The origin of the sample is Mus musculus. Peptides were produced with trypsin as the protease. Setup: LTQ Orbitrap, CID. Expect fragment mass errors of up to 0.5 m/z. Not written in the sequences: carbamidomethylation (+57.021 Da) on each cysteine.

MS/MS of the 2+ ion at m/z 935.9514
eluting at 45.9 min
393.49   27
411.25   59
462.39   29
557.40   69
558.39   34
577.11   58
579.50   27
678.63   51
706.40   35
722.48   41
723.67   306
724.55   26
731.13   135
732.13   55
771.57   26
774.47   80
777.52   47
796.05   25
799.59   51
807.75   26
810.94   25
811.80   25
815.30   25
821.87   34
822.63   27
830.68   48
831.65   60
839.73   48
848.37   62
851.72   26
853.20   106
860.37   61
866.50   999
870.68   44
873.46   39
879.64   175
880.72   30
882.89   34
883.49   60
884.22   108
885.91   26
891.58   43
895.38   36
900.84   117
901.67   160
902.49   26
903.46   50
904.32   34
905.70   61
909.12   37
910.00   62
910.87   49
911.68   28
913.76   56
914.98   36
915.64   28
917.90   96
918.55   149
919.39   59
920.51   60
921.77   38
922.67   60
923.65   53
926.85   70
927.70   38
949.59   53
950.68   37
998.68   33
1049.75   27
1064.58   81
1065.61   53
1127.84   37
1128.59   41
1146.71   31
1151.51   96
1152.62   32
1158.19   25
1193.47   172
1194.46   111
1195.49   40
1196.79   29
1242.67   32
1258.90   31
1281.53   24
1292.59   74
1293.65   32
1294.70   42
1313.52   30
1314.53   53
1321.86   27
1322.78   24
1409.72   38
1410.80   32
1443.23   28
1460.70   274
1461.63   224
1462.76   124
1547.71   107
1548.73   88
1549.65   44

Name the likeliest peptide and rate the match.
LPISPAVEDTAAEDEEGK
Match probability: 99%

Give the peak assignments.
y4 (462.39); y6 (706.40); y8 (848.37); y10 (1064.58); y11 (1193.47); y12 (1292.59); y14 (1460.70); y14(2+) (731.13); y15 (1547.71); y17(2+) (879.64); b4 (411.25); b6 (579.50); b9 (922.67); b13 (1294.70); b14 (1409.72); y10 M+1 (1065.61); y11 M+1 (1194.46); y12 M+1 (1293.65); b14 M+1 (1410.80); y14 M+1 (1461.63); y15 M+1 (1548.73)

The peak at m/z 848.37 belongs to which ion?
That peak, m/z 848.37, is y8: the last 8 residues (AAEDEEGK), charge 1+.